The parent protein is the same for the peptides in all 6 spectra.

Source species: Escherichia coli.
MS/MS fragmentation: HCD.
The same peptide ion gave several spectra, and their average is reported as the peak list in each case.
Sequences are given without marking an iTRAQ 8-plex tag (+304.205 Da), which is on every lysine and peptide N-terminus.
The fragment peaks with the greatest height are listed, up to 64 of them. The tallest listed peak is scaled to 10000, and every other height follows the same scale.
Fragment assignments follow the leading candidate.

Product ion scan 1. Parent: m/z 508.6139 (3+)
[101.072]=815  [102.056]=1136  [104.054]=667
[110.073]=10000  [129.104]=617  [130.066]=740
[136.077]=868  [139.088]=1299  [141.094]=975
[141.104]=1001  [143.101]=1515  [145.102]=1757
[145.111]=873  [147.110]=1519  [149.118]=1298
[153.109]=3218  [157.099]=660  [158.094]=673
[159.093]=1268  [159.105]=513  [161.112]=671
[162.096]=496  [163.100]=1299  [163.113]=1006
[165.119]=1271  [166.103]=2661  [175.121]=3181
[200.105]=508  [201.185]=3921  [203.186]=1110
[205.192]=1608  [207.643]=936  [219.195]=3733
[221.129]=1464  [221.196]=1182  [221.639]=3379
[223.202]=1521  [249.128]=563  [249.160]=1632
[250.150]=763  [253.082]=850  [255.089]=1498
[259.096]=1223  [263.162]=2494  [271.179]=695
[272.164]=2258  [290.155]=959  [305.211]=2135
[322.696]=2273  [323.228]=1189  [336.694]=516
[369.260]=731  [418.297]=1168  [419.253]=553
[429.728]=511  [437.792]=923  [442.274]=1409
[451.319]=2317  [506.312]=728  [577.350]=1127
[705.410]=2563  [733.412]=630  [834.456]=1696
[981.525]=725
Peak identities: 175.121 (y1); 506.312 (y4); 577.350 (y5); 705.410 (y7); 834.456 (y8); 981.525 (y9); 442.274 (b1); 221.639 (b1(2+)); 272.164 (b2(2+)); 158.094 (y1-NH3); 271.179 (y2-NH3); 263.162 (b2-H2O(2+)); 336.694 (b3-H2O(2+)); 429.728 (b5-H2O(2+)); 200.105 (int. GAA); 290.155 (int. AAF); 102.056 (Imm-E); 110.073 (Imm-H); 305.211 (intact tag)
ID: HTFEGAAAFLR
Probability correct: 0.99
Lower-ranked matches: -

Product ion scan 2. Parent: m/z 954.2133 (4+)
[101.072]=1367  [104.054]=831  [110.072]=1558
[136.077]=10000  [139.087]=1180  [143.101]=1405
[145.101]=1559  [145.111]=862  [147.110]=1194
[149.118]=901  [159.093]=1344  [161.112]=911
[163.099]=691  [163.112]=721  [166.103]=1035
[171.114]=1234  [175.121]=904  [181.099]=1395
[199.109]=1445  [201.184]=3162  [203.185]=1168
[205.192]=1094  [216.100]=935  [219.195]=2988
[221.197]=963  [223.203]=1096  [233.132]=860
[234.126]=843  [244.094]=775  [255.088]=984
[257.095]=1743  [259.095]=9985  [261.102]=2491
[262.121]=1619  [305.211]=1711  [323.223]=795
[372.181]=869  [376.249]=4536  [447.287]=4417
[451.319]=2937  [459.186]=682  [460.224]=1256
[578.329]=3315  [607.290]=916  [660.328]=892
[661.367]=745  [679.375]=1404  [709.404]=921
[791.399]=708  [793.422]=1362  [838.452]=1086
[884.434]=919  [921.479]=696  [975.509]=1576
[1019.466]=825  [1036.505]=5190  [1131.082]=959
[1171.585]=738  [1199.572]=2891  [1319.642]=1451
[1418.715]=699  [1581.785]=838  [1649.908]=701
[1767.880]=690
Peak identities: 451.319 (y1); 709.404 (y3); 838.452 (y4); 975.509 (y5); 1319.642 (y8); 660.328 (y8(2+)); 1418.715 (y9); 1581.785 (y10); 791.399 (y10(2+)); 1767.880 (y11); 884.434 (y11(2+)); 376.249 (b1); 447.287 (b2); 578.329 (b3); 679.375 (b4); 793.422 (b5); 921.479 (b6); 1036.505 (b7); 1199.572 (b8); 661.367 (b4-H2O); 1019.466 (b7-NH3); 1171.585 (a8); 171.114 (int. PT-CO); 181.099 (int. PT-H2O); 199.109 (int. PT); 216.100 (int. TN); 234.126 (int. FN-CO); 244.094 (int. QD); 259.095 (int. EE); 262.121 (int. FN); 459.186 (int. TNQD); 460.224 (int. PTFN); 607.290 (int. PTFNF); 101.072 (Imm-Q); 104.054 (Imm-M); 110.072 (Imm-H); 136.077 (Imm-Y); 159.093 (Imm-W); 305.211 (intact tag)
ID: AAMTNQDYPTFNFLQWYVSEQHEEEK
Probability correct: 0.99
Lower-ranked matches: -

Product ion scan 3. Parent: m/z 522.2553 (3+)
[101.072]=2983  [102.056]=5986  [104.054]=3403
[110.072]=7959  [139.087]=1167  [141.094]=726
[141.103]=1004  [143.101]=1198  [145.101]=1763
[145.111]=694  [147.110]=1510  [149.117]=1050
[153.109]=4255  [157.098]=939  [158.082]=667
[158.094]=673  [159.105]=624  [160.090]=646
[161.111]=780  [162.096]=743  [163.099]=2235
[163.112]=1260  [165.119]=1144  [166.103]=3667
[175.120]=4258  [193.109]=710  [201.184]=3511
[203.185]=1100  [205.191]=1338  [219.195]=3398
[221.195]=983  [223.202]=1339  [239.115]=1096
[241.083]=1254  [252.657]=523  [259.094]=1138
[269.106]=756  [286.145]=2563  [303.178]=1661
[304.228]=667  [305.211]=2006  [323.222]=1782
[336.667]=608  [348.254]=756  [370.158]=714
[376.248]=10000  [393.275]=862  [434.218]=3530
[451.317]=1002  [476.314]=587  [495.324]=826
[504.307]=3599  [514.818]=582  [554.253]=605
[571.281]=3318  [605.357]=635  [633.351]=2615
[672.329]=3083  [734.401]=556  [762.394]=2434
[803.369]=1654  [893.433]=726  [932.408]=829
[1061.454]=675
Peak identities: 175.120 (y1); 303.178 (y2); 434.218 (y3); 571.281 (y4); 286.145 (y4(2+)); 672.329 (y5); 336.667 (y5(2+)); 803.369 (y6); 932.408 (y7); 1061.454 (y8); 376.248 (b1); 504.307 (b2); 633.351 (b3); 762.394 (b4); 893.433 (b5); 158.094 (y1-NH3); 554.253 (y4-NH3); 348.254 (a1); 476.314 (a2); 605.357 (a3); 734.401 (a4); 239.115 (int. TH); 241.083 (int. EE-H2O); 259.094 (int. EE); 269.106 (int. HM); 370.158 (int. MTH); 101.072 (Imm-Q); 102.056 (Imm-E); 104.054 (Imm-M); 110.072 (Imm-H); 305.211 (intact tag)
ID: AQEEMTHMQR
Probability correct: 0.99
Lower-ranked matches: -

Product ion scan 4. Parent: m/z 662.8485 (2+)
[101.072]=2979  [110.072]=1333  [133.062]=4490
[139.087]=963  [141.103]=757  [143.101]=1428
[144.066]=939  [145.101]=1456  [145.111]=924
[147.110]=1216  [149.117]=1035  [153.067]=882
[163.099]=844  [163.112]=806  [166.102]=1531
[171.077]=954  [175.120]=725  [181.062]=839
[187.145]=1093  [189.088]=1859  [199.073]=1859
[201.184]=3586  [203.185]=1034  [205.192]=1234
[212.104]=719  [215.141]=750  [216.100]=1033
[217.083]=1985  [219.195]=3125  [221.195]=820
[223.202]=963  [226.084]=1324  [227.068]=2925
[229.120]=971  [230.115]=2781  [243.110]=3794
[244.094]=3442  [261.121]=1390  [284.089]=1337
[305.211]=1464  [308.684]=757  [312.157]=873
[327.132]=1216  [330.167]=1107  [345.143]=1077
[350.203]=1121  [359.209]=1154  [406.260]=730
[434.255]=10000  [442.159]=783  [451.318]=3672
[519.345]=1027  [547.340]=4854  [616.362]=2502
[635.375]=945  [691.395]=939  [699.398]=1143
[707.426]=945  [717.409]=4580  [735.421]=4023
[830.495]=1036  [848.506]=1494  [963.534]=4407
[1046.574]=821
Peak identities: 133.062 (y1); 261.121 (y2); 434.255 (b1); 547.340 (b2); 735.421 (b4); 848.506 (b5); 963.534 (b6); 243.110 (y2-H2O); 244.094 (y2-NH3); 345.143 (y3-NH3); 616.362 (b3-H2O); 717.409 (b4-H2O); 830.495 (b5-H2O); 1046.574 (b7-H2O); 406.260 (a1); 519.345 (a2); 707.426 (a4); 312.157 (int. TLD-H2O); 330.167 (int. TLD); 101.072 (Imm-Q); 305.211 (intact tag)
ID: ELSTLDTQN
Probability correct: 0.99
Lower-ranked matches: -

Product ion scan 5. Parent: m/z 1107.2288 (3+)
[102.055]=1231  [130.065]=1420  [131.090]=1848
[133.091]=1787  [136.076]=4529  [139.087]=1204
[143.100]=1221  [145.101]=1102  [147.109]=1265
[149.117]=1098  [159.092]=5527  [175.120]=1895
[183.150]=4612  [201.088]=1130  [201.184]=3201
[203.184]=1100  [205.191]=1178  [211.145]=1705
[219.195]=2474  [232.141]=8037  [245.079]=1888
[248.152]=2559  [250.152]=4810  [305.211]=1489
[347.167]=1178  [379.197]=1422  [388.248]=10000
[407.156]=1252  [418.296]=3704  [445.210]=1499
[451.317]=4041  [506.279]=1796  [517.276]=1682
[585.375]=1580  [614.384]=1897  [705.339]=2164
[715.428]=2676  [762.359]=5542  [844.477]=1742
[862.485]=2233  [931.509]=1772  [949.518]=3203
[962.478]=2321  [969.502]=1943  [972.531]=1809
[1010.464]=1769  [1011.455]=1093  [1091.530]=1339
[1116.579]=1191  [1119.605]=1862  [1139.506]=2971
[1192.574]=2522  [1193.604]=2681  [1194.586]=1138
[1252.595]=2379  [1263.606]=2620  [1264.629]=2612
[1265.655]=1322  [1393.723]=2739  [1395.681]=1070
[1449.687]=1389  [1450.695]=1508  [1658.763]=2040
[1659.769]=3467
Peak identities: 451.317 (y1); 614.384 (y2); 715.428 (y3); 844.477 (y4); 972.531 (y5); 1119.605 (y6); 418.296 (b1); 862.485 (b5); 949.518 (b6); 1393.723 (b10); 931.509 (b6-H2O); 445.210 (int. PFAE); 102.055 (Imm-E); 136.076 (Imm-Y); 305.211 (intact tag)
ID: IN[Deamidated]TVESPFAEYSSLDELFQETYK
Probability correct: 0.99
Lower-ranked matches: -

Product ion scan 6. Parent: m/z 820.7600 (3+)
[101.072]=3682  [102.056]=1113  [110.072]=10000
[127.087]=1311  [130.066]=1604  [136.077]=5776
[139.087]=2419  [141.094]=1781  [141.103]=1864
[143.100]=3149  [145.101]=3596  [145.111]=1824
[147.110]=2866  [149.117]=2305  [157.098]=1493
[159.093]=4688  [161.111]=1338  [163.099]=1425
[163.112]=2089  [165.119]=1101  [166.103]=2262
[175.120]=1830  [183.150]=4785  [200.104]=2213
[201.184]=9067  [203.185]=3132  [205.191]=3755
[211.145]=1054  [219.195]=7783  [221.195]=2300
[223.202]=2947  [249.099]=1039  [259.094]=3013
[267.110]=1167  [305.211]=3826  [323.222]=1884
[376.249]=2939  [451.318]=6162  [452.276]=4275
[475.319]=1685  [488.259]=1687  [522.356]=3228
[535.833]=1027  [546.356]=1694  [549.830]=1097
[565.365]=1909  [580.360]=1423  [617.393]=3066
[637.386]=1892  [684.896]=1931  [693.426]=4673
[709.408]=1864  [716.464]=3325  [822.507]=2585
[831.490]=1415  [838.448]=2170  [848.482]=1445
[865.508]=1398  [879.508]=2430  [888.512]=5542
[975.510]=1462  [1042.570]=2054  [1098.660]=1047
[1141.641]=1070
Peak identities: 451.318 (y1); 580.360 (y2); 709.408 (y3); 838.448 (y4); 975.510 (y5); 488.259 (y5(2+)); 452.276 (b1); 565.365 (b2); 693.426 (b3); 879.508 (b4); 1042.570 (b5); 1141.641 (b6); 101.072 (Imm-Q); 102.056 (Imm-E); 110.072 (Imm-H); 136.077 (Imm-Y); 159.093 (Imm-W); 305.211 (intact tag)
ID: FLQWYVSEQHEEEK
Probability correct: 0.99
Lower-ranked matches: -

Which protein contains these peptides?
Bacterial non-heme ferritin (ftnA, P0A998).

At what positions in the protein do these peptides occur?
HTFEGAAAFLR (34-44), AQEEMTHMQR (47-56), INTVESPFAEYSSLDELFQETYK (70-92), AAMTNQDYPTFNFLQWYVSEQHEEEK (107-132), FLQWYVSEQHEEEK (119-132), ELSTLDTQN (157-165).

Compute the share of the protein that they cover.
79 of 165 residues covered (48%).